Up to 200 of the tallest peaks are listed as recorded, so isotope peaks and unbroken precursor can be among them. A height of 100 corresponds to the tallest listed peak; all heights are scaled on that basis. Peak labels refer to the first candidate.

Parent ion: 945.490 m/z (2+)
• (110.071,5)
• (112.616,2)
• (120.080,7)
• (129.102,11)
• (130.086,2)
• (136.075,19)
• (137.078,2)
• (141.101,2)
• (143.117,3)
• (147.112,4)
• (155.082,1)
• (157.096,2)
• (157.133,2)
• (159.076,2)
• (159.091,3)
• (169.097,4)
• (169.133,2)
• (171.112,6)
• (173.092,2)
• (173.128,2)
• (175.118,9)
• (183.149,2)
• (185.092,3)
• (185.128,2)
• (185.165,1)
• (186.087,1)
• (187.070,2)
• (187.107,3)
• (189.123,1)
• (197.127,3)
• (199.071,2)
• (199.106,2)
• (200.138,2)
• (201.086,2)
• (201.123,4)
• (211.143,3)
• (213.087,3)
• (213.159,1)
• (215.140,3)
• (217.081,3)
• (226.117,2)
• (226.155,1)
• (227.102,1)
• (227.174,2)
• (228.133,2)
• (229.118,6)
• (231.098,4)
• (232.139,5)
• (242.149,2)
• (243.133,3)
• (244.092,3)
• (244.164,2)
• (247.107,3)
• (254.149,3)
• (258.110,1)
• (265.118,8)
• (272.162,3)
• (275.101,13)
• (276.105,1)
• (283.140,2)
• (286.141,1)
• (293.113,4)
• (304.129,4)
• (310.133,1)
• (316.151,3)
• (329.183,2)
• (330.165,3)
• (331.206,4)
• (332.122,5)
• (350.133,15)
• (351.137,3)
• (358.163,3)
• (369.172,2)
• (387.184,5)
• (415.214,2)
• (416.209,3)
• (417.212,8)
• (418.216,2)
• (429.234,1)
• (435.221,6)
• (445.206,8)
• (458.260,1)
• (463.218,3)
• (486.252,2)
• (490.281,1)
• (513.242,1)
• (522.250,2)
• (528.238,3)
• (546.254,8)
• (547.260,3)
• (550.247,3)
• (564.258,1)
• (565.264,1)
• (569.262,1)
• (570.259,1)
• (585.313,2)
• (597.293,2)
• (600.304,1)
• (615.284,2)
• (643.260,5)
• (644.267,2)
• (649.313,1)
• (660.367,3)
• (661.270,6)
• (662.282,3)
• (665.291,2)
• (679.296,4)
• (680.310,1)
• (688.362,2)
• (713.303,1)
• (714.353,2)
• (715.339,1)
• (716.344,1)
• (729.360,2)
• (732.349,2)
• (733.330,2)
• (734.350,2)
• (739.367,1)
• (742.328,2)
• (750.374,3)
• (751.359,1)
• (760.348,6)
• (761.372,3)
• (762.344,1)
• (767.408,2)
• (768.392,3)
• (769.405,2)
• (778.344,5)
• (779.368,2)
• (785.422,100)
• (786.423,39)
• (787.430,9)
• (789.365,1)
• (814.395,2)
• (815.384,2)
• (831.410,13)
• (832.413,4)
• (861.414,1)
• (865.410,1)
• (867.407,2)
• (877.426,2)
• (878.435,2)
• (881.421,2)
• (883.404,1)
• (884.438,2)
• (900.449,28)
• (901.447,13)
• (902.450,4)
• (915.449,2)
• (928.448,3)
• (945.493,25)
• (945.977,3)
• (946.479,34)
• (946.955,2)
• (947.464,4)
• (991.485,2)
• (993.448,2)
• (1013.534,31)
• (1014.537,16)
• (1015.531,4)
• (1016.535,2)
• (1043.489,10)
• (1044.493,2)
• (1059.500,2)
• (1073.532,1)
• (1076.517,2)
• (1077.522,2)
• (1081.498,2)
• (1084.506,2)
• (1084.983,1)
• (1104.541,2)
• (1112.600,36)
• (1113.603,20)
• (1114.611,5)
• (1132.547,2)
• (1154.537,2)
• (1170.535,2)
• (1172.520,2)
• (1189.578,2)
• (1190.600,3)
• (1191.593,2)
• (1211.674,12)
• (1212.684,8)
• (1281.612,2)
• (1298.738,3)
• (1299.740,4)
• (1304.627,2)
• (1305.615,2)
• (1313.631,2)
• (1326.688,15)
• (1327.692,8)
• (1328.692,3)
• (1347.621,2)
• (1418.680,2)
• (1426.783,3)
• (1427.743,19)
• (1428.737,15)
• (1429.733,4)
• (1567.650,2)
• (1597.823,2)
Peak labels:
129.102,internal VG-CO
136.075,imm Y
137.078,imm Y+i
143.117,internal GL-CO
157.096,internal VG
171.112,internal GL
175.118,y1
185.092,internal PS
185.165,internal VI-CO
197.127,internal LT-H2O
199.071,internal TD-H2O
201.123,internal ID-CO
213.087,internal DP
213.159,internal VI
215.140,internal LT
217.081,internal TD
229.118,internal ID
232.139,y2
254.149,internal GLT-H2O
265.118,a2
272.162,internal GLT
275.101,b2-H2O
276.105,b2-H2O+i
293.113,b2
316.151,internal TDV
330.165,internal LTD
331.206,y3
332.122,b3-H2O
350.133,b3
351.137,b3+i
387.184,internal GLTD
415.214,internal TDVV
429.234,internal LTDV
435.221,a4
445.206,b4-H2O
463.218,b4
546.254,b5-H2O
547.260,b5-H2O+i
564.258,b5
679.296,b6
688.362,y7
760.348,b7-H2O
767.408,y8-H2O
768.392,y8-NH3
785.422,y8
786.423,y8+i
787.430,y8+2i
877.426,b8
878.435,b8+i
900.449,y9
901.447,y9+i
902.450,y9+2i
1013.534,y10
1014.537,y10+i
1112.600,y11
1113.603,y11+i
1114.611,y11+2i
1211.674,y12
1212.684,y12+i
1326.688,y13
1327.692,y13+i
1328.692,y13+2i
1427.743,y14
1428.737,y14+i
1429.733,y14+2i
Match: EYGLTDVVIDPSGNVVGR (strong)
Mods: none
Explained intensity: 61%
Cleavages seen: 13 of 17
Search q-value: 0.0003

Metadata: Experimental condition: organism: human gut metagenome; material: feces (ex vivo cultured gut microbiota). Enzyme used for proteolysis: trypsin. Fragment spectra were generated by HCD and measured on Orbitrap Exploris 480.